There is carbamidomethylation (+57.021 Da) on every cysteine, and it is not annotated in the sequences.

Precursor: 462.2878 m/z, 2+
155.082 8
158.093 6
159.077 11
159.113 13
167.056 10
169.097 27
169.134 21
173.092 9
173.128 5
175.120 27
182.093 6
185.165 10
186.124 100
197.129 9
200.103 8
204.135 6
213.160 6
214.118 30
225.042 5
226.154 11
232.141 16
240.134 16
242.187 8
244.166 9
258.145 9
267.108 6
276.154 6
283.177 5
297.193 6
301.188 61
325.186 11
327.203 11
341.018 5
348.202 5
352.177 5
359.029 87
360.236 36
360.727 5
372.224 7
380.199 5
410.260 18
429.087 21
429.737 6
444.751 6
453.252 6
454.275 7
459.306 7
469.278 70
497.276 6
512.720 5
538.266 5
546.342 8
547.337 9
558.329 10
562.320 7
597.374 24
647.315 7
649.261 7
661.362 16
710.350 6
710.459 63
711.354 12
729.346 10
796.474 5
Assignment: NVLKPAPGK
Confidence: almost certain
Competing matches: nothing close
Monoisotopic mass: 922.5600 Da | Precursor mass error: +1.1 ppm | Bonds covered: 6 of 8 | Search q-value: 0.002 | Source protein: DnaJ protein ERDJ3B (LOC107792892, A0A1S4A208) | Protein positions: 159-167 | Stretches of unproven order: N1-V2, G8-K9
Explained peaks:
m/z 186.12: a2
m/z 204.14: y2
m/z 214.12: b2
m/z 283.18: y3-H2O
m/z 297.19: KPA internal
m/z 301.19: y3
m/z 327.20: b3
m/z 360.73: b7²⁺
m/z 372.22: y4
m/z 469.28: y5
m/z 597.37: y6
m/z 710.46: y7

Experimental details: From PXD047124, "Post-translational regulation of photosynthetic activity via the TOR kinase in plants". The sample originates from Nicotiana benthamiana. Sample details: material: leaf; treatment: vehicle (DMSO). Digestion of the proteins employed trypsin. The instrument was Q Exactive, and the fragmentation method was HCD.